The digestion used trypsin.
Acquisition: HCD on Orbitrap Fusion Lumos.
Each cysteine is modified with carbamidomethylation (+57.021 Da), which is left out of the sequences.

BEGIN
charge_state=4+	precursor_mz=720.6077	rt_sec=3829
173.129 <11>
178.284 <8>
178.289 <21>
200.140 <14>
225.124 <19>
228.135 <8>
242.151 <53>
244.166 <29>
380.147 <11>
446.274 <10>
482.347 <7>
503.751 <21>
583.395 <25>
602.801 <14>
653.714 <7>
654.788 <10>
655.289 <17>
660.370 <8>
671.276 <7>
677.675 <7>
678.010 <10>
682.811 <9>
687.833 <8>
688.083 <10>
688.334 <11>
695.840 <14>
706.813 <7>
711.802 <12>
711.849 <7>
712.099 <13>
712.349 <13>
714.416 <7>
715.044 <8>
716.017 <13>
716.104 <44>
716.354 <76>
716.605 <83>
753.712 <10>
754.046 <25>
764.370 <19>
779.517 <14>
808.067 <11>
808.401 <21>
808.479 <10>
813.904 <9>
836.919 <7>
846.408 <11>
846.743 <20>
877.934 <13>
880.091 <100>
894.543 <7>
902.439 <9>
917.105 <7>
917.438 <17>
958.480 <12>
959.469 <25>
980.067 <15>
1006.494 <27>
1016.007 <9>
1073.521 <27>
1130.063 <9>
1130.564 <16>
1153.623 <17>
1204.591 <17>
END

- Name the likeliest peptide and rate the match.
  LQTDYLDLYQVHWPQRPTNCFGK, probability 99%

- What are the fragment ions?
  - internal-QV-CO, 200.140
- b2-NH3, 225.124
- internal-QV, 228.135
- b2, 242.151
- internal-TDY, 380.147
- y10++, 602.801
- y16+++, 677.675
- y16+++ M+1, 678.010
- y11++, 695.840
- y17+++, 716.017
- precursor-H2O++++, 716.104
- precursor-NH3++++, 716.354
- precursor-NH3++++ M+1, 716.605
- y18+++, 753.712
- y18+++ M+1, 754.046
- y12++, 764.370
- y19+++, 808.067
- y19+++ M+1, 808.401
- y13++, 813.904
- y20+++, 846.408
- y20+++ M+1, 846.743
- y14++, 877.934
- y21+++, 880.091
- y15++, 959.469
- y16++, 1016.007
- y17++, 1073.521
- y18++, 1130.063
- y18++ M+1, 1130.564
- y10, 1204.591
Looks chimeric with: RLVITPVDGSDPYEEMIPK/3 at m/z 720.38, with y2 244.166, b4 482.347, b5 583.395, b7 779.517, b8 894.543, y8 1006.494, b11 1153.623